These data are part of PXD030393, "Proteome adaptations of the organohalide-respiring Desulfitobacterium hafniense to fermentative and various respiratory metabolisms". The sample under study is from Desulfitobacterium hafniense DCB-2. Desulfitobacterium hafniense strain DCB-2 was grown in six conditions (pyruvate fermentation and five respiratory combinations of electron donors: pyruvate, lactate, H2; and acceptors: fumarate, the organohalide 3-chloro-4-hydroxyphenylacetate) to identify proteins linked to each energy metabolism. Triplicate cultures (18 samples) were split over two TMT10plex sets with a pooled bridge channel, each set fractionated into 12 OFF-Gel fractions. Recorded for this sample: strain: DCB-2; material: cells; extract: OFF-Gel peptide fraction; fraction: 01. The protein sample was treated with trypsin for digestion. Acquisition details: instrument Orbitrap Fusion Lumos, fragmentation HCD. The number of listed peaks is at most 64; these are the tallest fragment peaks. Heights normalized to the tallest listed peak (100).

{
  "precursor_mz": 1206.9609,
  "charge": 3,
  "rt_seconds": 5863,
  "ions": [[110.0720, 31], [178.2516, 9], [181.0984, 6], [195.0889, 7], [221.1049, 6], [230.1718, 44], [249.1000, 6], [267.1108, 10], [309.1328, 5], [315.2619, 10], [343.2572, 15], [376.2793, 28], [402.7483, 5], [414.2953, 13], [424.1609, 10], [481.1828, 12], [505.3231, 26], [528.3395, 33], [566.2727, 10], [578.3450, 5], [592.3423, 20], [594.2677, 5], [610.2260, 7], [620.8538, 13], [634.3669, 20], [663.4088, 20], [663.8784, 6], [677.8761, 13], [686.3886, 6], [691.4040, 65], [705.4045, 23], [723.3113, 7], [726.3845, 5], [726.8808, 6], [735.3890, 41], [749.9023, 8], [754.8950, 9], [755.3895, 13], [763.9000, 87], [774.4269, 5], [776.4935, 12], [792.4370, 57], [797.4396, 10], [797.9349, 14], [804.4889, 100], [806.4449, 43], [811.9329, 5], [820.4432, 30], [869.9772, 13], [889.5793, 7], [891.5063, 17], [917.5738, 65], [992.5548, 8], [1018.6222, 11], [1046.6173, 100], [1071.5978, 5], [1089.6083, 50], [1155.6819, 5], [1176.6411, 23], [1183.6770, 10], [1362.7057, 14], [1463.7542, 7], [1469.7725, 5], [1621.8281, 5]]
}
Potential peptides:
1. [+229.1629]-LANYLIEHGNDGIVVC[+57.0215]GTTGESPTVSAEEK[+229.1629] 99%
Formula: C150[13C]8H254N38[15N]2O54S | Calculated monoisotopic mass: 3617.8289 Da | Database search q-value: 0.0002 | Neutral mass: 3617.861 Da | Residues whose order the peaks leave open: V15-C16, G17-T18, G20-E21
Peak labels:
110.07 → H immonium
195.09 → HG internal
230.17 → cleaved tag
249.10 → EH-H2O internal
267.11 → EH internal
309.13 → HGN internal
315.26 → a1
343.26 → b1
376.28 → y1
414.30 → b2
424.16 → HGND internal
505.32 → y2
528.34 → b3
592.34 → b8++
620.85 → b9++
634.37 → y3
663.41 → a4
677.88 → b10++
691.40 → b4
705.40 → y4
726.38 → b11-H2O++
726.88 → b11-NH3++
735.39 → b11++
754.90 → b12-H2O++
755.39 → b12-NH3++
763.90 → b12++
774.43 → y5-H2O
776.49 → a5
792.44 → y5
804.49 → b5
811.93 → b13-NH3++
820.44 → b13++
869.98 → b14++
889.58 → a6
891.51 → y6
917.57 → b6
992.55 → y7
1018.62 → a7
1046.62 → b7
1071.60 → y8-H2O
1089.61 → y8
1155.68 → a8
1176.64 → y9
1183.68 → b8
1362.71 → y11
1463.75 → y12
1469.77 → b11
1621.83 → y14